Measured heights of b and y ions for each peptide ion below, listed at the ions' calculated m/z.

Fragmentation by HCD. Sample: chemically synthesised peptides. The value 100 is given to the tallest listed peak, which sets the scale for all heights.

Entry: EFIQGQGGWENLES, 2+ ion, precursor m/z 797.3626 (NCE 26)
(106.0499,5) = y1
(235.0925,30) = y2
(277.1183,100) = b2
(348.1765,11) = y3
(390.2024,35) = b3
(462.2195,10) = y4
(518.2609,35) = b4
(575.2824,13) = b5
(591.2620,8) = y5
(703.3409,37) = b6
(760.3624,9) = b7
(777.3414,3) = y6
(817.3839,15) = b8
(891.3843,9) = y8
(1003.4632,28) = b9
(1019.4429,4) = y9
(1076.4644,14) = y10
(1132.5059,30) = b10
(1204.5229,10) = y11
(1246.5487,47) = b11
(1359.6328,22) = b12

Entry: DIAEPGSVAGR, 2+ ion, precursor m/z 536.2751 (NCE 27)
(175.1190,2) = y1
(229.1183,24) = b2
(232.1404,1) = y2
(300.1554,24) = b3
(303.1775,3) = y3
(322.1797,20) = y7++
(402.2459,1) = y4
(429.1980,7) = b4
(489.2780,1) = y5
(546.2994,4) = y6
(643.3522,100) = y7
(772.3948,12) = y8
(843.4319,26) = y9

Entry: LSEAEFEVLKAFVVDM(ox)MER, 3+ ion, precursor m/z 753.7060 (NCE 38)
(175.1190,75) = y1
(201.1234,100) = b2
(304.1616,16) = y2
(330.1660,19) = b3
(401.2031,16) = b4
(582.2374,69) = y4
(621.3045,16) = y10++
(697.2643,53) = y5
(796.3328,75) = y6
(806.3567,5) = b7
(865.4362,6) = y14++
(895.4012,43) = y7
(905.4251,15) = b8
(965.4761,16) = y16++
(978.4783,100) = b17++
(1018.5092,5) = b9
(1042.4696,52) = y8
(1113.5067,82) = y9
(1241.6017,37) = y10
(1354.6858,15) = y11
(1364.7096,22) = b12

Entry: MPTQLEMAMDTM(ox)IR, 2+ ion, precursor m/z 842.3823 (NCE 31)
(175.1190,30) = y1
(229.1005,26) = b2
(330.1482,54) = b3
(458.2068,55) = b4
(536.2861,50) = y4
(571.2908,27) = b5
(651.3130,37) = y5
(700.3334,39) = b6
(776.8621,21) = y13++
(782.3535,44) = y6
(853.3906,72) = y7
(902.4110,5) = b8
(984.4311,80) = y8
(1113.4738,100) = y9
(1148.4785,6) = b10
(1226.5577,61) = y10
(1354.6163,18) = y11
(1455.6641,24) = y12

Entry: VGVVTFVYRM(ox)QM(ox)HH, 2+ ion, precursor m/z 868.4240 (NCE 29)
(156.0768,100) = y1
(157.0972,7) = b2
(256.1656,52) = b3
(293.1357,17) = y2
(355.2340,12) = b4
(440.1711,6) = y3
(456.2816,8) = b5
(603.3501,14) = b6
(640.7868,5) = y9++
(691.3106,14) = y10++
(702.4185,5) = b7
(715.2650,4) = y5
(722.3598,6) = b12++
(740.8448,10) = y11++
(790.3790,5) = y12++
(790.8892,30) = b13++
(818.8898,6) = y13++
(871.3661,7) = y6
(1021.5829,10) = b9
(1034.4294,12) = y7
(1133.4979,8) = y8
(1280.5663,9) = y9
(1296.6769,6) = b11
(1381.6140,11) = y10
(1443.7123,13) = b12
(1580.7712,17) = b13

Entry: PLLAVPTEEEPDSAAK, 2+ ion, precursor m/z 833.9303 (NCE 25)
(147.1128,1) = y1
(211.1441,23) = b2
(218.1499,1) = y2
(289.1870,1) = y3
(324.2282,27) = b3
(376.2191,3) = y4
(395.2653,72) = b4
(494.3337,71) = b5
(587.2672,7) = y11++
(588.2988,9) = y6
(591.3865,1) = b6
(636.8013,3) = y12++
(692.4341,1) = b7
(717.3414,2) = y7
(728.8619,2) = y14++
(821.4767,1) = b8
(846.3840,3) = y8
(950.5193,1) = b9
(975.4266,1) = y9
(1076.4742,2) = y10
(1079.5619,1) = b10
(1173.5270,100) = y11
(1272.5955,9) = y12
(1343.6326,7) = y13
(1456.7166,4) = y14

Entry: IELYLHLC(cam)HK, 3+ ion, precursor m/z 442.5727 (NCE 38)
(147.1128,34) = y1
(243.1339,100) = b2
(279.1469,7) = y4++
(284.1717,51) = y2
(347.6763,56) = y5++
(356.2180,2) = b3
(404.2184,20) = y6++
(444.2024,97) = y3
(485.7500,15) = y7++
(542.2921,8) = y8++
(557.2864,67) = y4
(694.3453,89) = y5
(769.4243,8) = b6
(807.4294,39) = y6
(970.4927,26) = y7

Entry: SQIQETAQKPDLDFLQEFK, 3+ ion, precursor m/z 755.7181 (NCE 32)
(147.1128,10) = y1
(216.0979,100) = b2
(294.1812,15) = y2
(329.1819,11) = b3
(423.2238,3) = y3
(457.2405,3) = b4
(551.2824,8) = y4
(626.3164,6) = y10++
(664.3665,7) = y5
(690.3639,8) = y11++
(789.9117,6) = y13++
(811.4349,14) = y6
(840.4356,15) = y14++
(904.9569,14) = y15++
(926.4618,6) = y7
(968.9862,13) = y16++
(1025.5282,18) = y17++
(1039.5459,8) = y8
(1154.5729,5) = y9
(1251.6256,48) = y10
(1379.7206,7) = y11
(1578.8163,3) = y13

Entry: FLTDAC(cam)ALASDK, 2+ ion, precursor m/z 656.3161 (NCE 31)
(147.1128,9) = y1
(261.1598,36) = b2
(262.1397,4) = y2
(349.1718,14) = y3
(362.2074,5) = b3
(382.6840,1) = y7++
(418.2025,1) = y8++
(420.2089,22) = y4
(477.2344,2) = b4
(526.2399,3) = y10++
(533.2930,12) = y5
(548.2715,1) = b5
(582.7819,1) = y11++
(604.3301,14) = y6
(764.3607,23) = y7
(835.3978,30) = y8
(950.4247,33) = y9
(1051.4724,100) = y10
(1164.5565,7) = y11

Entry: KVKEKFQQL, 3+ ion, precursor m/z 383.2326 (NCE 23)
(132.1019,48) = y1
(228.1707,5) = b2
(307.2052,2) = b5++
(356.2656,4) = b3
(380.7394,4) = b6++
(444.7687,56) = b7++
(485.3082,3) = b4
(508.7980,100) = b8++
(510.2979,6) = y8++

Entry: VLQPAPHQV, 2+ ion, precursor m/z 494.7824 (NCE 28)
(118.0863,1) = y1
(213.1598,25) = b2
(240.6319,1) = y4++
(246.1448,3) = y2
(276.1505,2) = y5++
(324.6768,5) = y6++
(341.2183,18) = b3
(383.2037,6) = y3
(388.7061,2) = y7++
(438.2711,1) = b4
(445.2481,1) = y8++
(480.2565,46) = y4
(509.3082,1) = b5
(551.2936,7) = y5
(648.3464,100) = y6
(776.4050,2) = y7
(889.4890,1) = y8